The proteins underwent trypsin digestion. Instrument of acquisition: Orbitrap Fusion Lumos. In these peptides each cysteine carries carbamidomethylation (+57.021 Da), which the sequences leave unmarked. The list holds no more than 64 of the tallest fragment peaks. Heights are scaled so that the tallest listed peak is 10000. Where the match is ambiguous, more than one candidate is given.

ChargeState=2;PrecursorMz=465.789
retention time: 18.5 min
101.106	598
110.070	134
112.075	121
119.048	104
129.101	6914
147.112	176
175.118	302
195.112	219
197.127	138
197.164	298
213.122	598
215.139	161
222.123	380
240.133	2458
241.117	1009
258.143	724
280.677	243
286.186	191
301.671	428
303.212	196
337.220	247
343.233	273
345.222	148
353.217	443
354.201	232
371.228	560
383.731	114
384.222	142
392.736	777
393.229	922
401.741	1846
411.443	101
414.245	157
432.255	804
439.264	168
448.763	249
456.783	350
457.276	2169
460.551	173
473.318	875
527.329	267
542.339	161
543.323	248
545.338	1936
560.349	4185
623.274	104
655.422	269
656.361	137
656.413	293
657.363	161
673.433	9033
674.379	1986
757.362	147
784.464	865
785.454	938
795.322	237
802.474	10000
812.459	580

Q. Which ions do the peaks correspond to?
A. y1+ +K (147.112), y2+ +R (303.212), y4+ +GI (473.318), y5+ +S (560.349), y5++ (280.677), y6+ +L (673.433), y6++ (337.220), y7+ +E (802.474), y7++ (401.741), b2+ +KE (258.143), b3+ +L (371.228), b7+ (784.464), b7++ (392.736), y1-H2O+ (129.101), y2-NH3+ (286.186), y5-H2O+ (542.339), y5-NH3+ (543.323), y6-H2O+ (655.422), y7-NH3+ (785.454), y7-NH3++ (393.229), b2-H2O+ (240.133), b2-NH3+ (241.117), b3-H2O+ (353.217), b3-NH3+ (354.201), b7-H2O++ (383.731), b7-NH3++ (384.222), a1+ (101.106), a3+ (343.233), prec-H2O++ (456.783), prec-NH3++ (457.276), int. SGIR (414.245)

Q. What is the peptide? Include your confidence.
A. KELSGIRK (confidence 0.99)

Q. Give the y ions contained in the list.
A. y1, y2, y4, y5, y6 and y7.

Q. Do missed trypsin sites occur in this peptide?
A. 2, on the C-terminal side of K1 and R7.